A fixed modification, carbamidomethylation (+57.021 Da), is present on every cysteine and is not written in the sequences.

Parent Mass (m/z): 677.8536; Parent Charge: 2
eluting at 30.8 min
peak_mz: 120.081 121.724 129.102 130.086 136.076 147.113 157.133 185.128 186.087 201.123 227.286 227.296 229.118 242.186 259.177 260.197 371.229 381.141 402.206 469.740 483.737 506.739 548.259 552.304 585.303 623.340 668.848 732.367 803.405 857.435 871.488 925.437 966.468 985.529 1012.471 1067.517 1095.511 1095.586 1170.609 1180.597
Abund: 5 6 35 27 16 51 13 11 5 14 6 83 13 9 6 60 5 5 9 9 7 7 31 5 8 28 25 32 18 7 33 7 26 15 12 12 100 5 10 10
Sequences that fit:
  PSRLYDAYELK, probability 99%
PTMs: none | Explained intensity: 64%
Peaks accounted for:
b9 1095.511
y2 260.197
y1 147.113
y1-H2O 129.102
b6 732.367
b9++ 548.259
y5 623.340
y1-NH3 130.086
b8 966.468
precursor-H2O++ 668.848
b7 803.405
immonium Y 136.076
a9 1067.517
y9 1170.609
b7++ 402.206
y2-H2O 242.186
b8++ 483.737
y3-H2O 371.229
y4 552.304

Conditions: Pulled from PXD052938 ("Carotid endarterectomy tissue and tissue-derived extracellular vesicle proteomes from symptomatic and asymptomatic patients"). Material from Homo sapiens was analysed. The proteins had been digested by trypsin. Peptides were fragmented with HCD and the spectra were recorded on Orbitrap Exploris 480.